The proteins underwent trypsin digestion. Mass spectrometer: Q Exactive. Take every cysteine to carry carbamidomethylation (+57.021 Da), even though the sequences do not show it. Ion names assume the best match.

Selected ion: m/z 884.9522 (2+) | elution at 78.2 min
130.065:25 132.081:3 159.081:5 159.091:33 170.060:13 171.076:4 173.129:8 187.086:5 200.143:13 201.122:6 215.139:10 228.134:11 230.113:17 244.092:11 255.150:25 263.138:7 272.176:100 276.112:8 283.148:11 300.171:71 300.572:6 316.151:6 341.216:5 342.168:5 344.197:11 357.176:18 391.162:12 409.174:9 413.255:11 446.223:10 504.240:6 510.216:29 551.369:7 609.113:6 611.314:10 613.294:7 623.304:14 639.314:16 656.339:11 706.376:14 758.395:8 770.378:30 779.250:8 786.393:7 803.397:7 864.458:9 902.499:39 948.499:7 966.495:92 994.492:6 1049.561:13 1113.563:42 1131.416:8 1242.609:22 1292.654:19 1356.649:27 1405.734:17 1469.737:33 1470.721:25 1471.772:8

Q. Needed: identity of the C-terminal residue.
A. Residue: lysine (K).

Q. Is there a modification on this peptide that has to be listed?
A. Yes, the following: oxidation on M12.

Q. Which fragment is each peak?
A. 409.174 [y3]; 510.216 [y4]; 623.304 [y5]; 770.378 [y6]; 966.495 [y8]; 1113.563 [y9]; 1242.609 [y10]; 1356.649 [y11]; 1469.737 [y12]; 300.171 [b2]; 413.255 [b3]; 656.339 [b5]; 803.397 [b6]; 391.162 [y3-H2O]; 446.223 [y4-CH4SO]; 706.376 [y6-CH4SO]; 902.499 [y8-CH4SO]; 1049.561 [y9-CH4SO]; 613.294 [y10-NH3++]; 1292.654 [y11-CH4SO]; 1405.734 [y12-CH4SO]; 639.314 [b5-NH3]; 272.176 [a2]; 215.139 [internal IT]; 228.134 [internal LN]; 244.092 [internal NE]; 341.216 [internal LLN]; 344.197 [internal FPV]; 357.176 [internal LNE]; 159.091 [imm W]

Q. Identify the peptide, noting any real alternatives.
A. WLLNEFPVFITM[+15.9949]DK, very high, 99%

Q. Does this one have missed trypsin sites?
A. No.

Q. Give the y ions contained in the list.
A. y3, y4, y5, y6, y8, y9, y10, y11 and y12.

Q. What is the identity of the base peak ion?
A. m/z 272.176, ion a2, the first 2 residues (WL), charge 1+, minus CO.